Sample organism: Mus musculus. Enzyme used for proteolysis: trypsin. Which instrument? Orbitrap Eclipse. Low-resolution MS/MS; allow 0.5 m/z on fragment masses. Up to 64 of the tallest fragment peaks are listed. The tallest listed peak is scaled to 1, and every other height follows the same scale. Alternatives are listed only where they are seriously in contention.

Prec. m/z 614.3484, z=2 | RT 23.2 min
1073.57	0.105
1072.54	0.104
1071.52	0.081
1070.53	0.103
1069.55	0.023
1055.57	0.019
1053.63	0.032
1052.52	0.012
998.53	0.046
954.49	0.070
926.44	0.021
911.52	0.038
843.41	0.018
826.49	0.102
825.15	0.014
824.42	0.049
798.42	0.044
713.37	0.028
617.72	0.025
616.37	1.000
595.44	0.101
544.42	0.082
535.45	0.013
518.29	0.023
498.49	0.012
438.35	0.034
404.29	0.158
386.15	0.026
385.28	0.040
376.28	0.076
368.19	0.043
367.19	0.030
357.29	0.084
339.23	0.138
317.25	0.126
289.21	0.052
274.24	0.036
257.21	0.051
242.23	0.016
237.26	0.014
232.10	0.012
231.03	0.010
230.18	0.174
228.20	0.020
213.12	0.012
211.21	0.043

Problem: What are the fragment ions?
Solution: y2 = 274.24; y7 = 824.42; y8 = 911.52; b1 = 317.25; b2 = 404.29; b4 = 616.37; b5 = 713.37; b6 = 826.49; b7 = 954.49; b8 = 1053.63; y2-NH3 = 257.21; y3-NH3 = 385.28; y5-NH3 = 595.44; a1 = 289.21; a2 = 376.28; a6 = 798.42

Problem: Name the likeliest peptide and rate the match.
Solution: [TMT6plex]-SSPDPLQVR
Estimated probability: 0.99